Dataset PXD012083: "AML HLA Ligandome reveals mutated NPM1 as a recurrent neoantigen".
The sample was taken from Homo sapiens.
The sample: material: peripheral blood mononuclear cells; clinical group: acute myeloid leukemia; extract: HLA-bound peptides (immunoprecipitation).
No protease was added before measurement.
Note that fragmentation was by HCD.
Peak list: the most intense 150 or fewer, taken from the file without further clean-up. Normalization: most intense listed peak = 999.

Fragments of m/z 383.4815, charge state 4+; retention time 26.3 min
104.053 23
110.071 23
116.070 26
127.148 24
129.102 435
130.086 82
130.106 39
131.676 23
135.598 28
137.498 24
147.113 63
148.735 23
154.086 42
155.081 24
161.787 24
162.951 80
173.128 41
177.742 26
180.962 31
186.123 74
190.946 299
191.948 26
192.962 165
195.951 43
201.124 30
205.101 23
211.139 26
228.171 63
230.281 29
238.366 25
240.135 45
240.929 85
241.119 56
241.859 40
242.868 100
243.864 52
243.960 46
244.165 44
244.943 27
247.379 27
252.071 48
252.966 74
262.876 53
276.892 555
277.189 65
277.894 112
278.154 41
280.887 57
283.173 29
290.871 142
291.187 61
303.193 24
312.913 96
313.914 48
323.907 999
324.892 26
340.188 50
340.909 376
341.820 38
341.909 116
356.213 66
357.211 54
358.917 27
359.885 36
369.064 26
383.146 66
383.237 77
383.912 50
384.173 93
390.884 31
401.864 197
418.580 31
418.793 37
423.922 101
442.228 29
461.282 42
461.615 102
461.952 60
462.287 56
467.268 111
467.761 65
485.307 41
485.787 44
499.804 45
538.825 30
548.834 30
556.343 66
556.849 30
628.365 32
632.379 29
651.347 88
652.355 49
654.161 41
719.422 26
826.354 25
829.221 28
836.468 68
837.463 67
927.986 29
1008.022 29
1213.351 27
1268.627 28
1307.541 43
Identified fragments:
147.113,y1+ +K
278.154,y2+ +M
651.347,y6+
836.468,y8+ +GK
467.268,y9++ +P
357.211,b3+ +KEV
485.307,b4+ +K
129.102,y1-H2O+
130.086,y1-NH3+
240.135,b2-H2O+
241.119,b2-NH3+
340.188,b3-NH3+
291.187,b5-NH3++
104.053,immonium M
130.106,y1-H2O+ iso1
652.355,y6+ iso1
Putative IDs:
- KEVKLPGKGKSTMK (90%)
Cleavages seen: 7 of 13
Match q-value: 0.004
From protein: Heterochromatin protein 1-binding protein 3 (HP1BP3, Q5SSJ5)
Organism: Homo sapiens
Order taken from the database: K1-V3, G7-K8, G9-T12